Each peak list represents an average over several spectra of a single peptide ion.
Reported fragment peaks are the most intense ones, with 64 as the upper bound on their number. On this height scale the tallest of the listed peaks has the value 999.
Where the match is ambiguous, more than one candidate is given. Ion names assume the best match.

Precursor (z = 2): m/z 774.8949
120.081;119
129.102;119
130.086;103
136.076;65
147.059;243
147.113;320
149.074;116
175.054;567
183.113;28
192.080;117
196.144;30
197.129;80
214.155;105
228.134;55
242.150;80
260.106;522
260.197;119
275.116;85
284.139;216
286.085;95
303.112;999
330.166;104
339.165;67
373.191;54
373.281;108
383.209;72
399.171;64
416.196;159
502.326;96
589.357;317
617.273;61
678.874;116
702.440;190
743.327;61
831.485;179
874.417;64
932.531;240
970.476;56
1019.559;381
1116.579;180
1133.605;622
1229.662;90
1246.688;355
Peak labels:
ion	m/z
y1-H2O	129.102
y1-NH3	130.086
y1	147.113
LN internal	228.134
y2	260.197
EIS internal	330.166
y3	373.281
y4	502.326
y5	589.357
y6	702.440
y7	831.485
y8	932.531
y9	1019.559
y10-NH3	1116.579
y10	1133.605
y11-NH3	1229.662
y11	1246.688
Leading candidate: [+42.0106]-MQ[+0.9840]LNSTEISELIK (0.99)
Modifications: acetylation on the N-terminus and deamidation on Q2
Elemental formula: C66H113N15O25S
Matched intensity: 46%
Bond coverage: 11 of 12
Protein match: ATP synthase subunit alpha (atpA, P0ABB0)
Protein positions: 1-13
Order not shown by the fragments: M1-Q2

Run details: Taxon: Escherichia coli. Spectra were acquired by HCD fragmentation.